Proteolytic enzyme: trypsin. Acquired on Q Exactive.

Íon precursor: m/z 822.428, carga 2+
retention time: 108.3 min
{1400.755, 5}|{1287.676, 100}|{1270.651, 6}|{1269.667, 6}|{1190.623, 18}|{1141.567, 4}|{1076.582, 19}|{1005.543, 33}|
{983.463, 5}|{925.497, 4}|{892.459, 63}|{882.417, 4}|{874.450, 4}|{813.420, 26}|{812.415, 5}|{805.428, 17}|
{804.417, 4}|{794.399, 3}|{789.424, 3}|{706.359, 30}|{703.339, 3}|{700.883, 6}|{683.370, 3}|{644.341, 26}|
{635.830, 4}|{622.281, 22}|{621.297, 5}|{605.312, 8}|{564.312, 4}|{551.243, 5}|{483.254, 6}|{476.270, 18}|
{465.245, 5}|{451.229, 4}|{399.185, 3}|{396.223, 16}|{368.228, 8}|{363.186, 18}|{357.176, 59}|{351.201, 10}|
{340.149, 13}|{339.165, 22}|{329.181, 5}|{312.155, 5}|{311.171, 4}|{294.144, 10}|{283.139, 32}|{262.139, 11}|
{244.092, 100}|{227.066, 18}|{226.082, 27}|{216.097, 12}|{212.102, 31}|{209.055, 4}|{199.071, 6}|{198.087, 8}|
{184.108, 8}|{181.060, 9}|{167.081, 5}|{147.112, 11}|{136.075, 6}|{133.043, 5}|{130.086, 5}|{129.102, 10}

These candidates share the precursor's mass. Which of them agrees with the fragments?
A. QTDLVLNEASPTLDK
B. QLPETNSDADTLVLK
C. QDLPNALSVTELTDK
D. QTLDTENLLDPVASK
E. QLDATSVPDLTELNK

QDLPNALSVTELTDK, option C.

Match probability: 0.99
Peak identities:
y1+ 147.112
y2+ 262.139
y3+ 363.186
y4+ 476.270
y5+ 605.312
y6+ 706.359
y7+ 805.428
y8+ 892.459
y9+ 1005.543
y10+ 1076.582
y11+ 1190.623
y12+ 1287.676
y12++ 644.341
y13+ 1400.755
y13++ 700.883
b2+ 244.092
b3+ 357.176
y1-H2O+ 129.102
y1-NH3+ 130.086
y8-H2O+ 874.450
y12-H2O+ 1269.667
y12-NH3+ 1270.651
y12-NH3++ 635.830
b2-H2O+ 226.082
b2-NH3+ 227.066
b3-H2O+ 339.165
b3-NH3+ 340.149
b5-NH3+ 551.243
b6-H2O+ 621.297
b6-NH3+ 622.281
a2+ 216.097
a3+ 329.181
precursor-H2O++ 813.420
int PN-CO 184.108
int PN 212.102
int PNA 283.139
int LPNA 396.223
Further peaks fit a co-eluting peptide: SPGAGLYGVTSEC[Carbamidomethyl]AQTYQDDLTK (3+, m/z 821.04): b6+ 483.254, b8+ 703.339, y7+ 882.417, y8+ 983.463